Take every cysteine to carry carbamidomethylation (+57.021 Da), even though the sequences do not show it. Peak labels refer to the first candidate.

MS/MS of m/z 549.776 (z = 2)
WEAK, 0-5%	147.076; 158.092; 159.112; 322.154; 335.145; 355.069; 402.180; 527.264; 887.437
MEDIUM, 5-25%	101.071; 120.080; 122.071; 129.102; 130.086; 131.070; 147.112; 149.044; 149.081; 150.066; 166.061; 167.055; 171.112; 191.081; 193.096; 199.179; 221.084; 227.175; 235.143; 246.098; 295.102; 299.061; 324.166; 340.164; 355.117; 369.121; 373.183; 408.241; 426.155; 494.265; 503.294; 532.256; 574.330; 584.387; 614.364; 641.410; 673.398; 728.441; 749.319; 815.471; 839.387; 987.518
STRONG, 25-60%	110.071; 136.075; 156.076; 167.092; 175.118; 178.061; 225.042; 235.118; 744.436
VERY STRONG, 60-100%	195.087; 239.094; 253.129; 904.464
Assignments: [(175.118, "y1"), (503.294, "y4"), (574.330, "y5"), (673.398, "y6"), (744.436, "y7"), (904.464, "y8"), (195.087, "b2"), (355.117, "b3"), (426.155, "b4"), (158.092, "y1-NH3"), (373.183, "y3-NH3"), (887.437, "y8-NH3"), (167.092, "a2"), (402.180, "int CAVA"), (110.071, "immonium H")]
Match: GHCAVAINTR (firm)
Elemental formula: C44H75N17O14S | Calculated monoisotopic mass: 1097.5400 Da | Matched intensity: 38% | Cleavages seen: 6 of 9 | From protein: Host cell factor 1 (HCFC1, P51610) | Protein positions: 324-333 | Order taken from the database: G1-H2, I7-T9

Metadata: The sample derives from Homo sapiens. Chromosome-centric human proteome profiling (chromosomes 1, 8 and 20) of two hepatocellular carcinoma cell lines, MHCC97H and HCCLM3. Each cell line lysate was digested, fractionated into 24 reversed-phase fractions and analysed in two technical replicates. Sample conditions: run type: fraction series; strain: MHCC97H; material: cells; health: hepatocellular carcinoma; method: Q Exactive, data-dependent LC-MS/MS. How were the ions fragmented? By HCD.